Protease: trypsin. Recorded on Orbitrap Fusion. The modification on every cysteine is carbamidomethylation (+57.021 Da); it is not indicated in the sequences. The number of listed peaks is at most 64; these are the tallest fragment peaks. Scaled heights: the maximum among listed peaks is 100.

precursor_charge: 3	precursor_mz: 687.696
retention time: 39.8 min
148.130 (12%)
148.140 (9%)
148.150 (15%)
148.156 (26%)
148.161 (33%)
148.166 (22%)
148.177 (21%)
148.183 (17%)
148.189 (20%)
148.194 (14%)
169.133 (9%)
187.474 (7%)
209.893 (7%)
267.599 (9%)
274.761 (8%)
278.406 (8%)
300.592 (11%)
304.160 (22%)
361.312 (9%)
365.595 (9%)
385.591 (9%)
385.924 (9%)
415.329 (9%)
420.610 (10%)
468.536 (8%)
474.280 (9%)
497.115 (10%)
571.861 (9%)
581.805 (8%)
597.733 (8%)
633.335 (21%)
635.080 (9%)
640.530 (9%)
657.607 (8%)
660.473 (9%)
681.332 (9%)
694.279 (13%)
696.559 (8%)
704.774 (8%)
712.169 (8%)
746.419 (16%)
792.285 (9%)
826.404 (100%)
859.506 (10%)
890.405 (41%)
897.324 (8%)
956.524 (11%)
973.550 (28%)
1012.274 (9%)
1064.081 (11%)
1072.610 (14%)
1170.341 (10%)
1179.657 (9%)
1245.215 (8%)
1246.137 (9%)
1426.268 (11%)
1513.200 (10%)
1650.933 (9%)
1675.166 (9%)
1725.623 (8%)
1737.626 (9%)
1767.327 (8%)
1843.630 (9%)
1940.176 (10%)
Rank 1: KNINYILNVVPVM[+15.9949]QDER
Confidence: almost certain
Monoisotopic mass: 2060.0725 Da
Bond coverage: 8 of 16
Order taken from the database: K1-Y5, P11-V12, M13-D15, E16-R17
Matched peaks: {"y(2)": 304.160, "b(5)": 633.335, "y(5)": 694.279, "b(6)": 746.419, "y(7)-CH4SO": 826.404, "b(7)": 859.506, "y(7)": 890.405, "b(8)-NH3": 956.524, "b(8)": 973.550, "b(9)": 1072.610}